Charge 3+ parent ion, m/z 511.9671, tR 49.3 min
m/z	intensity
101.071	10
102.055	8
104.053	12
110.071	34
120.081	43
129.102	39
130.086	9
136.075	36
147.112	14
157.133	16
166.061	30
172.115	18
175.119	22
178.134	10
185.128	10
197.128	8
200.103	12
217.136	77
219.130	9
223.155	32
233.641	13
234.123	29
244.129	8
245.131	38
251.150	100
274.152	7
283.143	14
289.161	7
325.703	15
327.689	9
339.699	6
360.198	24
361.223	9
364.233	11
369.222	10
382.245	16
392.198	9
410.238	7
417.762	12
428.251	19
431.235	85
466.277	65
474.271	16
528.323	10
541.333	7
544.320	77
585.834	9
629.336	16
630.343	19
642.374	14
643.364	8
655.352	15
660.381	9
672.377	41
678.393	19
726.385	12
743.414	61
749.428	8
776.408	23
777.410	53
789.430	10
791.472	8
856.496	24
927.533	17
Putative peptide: LHLDKAIAQLAANR (prob. 0.99)
PTMs: none | Matched intensity: 51% | Source protein: Tektin-3 (TEKT3, Q9BXF9) | Position in protein: 235-248 | Stretches of unproven order: none
Peak labels:
101.071	10	immonium Q
102.055	8	?
104.053	12	?
110.071	34	immonium H
120.081	43	?
129.102	39	?
130.086	9	?
136.075	36	?
147.112	14	?
157.133	16	int. AI-CO
166.061	30	?
172.115	18	?
175.119	22	y1
178.134	10	?
185.128	10	int. AI
197.128	8	?
200.103	12	int. AQ
217.136	77	?
219.130	9	?
223.155	32	a2
233.641	13	?
234.123	29	?
244.129	8	int. DK
245.131	38	?
251.150	100	b2
274.152	7	?
283.143	14	?
289.161	7	y2
325.703	15	?
327.689	9	?
339.699	6	b6^2
360.198	24	y3
361.223	9	?
364.233	11	b3
369.222	10	?
382.245	16	?
392.198	9	?
410.238	7	?
417.762	12	?
428.251	19	int. LDKA
431.235	85	y4
466.277	65	?
474.271	16	y13^3
528.323	10	y10^2
541.333	7	?
544.320	77	y5
585.834	9	y11^2
629.336	16	?
630.343	19	?
642.374	14	y12^2
643.364	8	?
655.352	15	y6-NH3
660.381	9	b6-H2O
672.377	41	y6
678.393	19	b6
726.385	12	y7-NH3
743.414	61	y7
749.428	8	?
776.408	23	?
777.410	53	?
789.430	10	?
791.472	8	b7
856.496	24	y8
927.533	17	y9
Apparently also in the isolation window: MIFYPPPR/2 at m/z 510.77, with b2 245.131 | y3 369.222 | b3 392.198 | y4 466.277 | y5 629.336 | y6 776.408

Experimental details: Taxonomy: Homo sapiens. Sample details: material: ejaculated spermatozoa. Protease used: trypsin. Fragmented using HCD.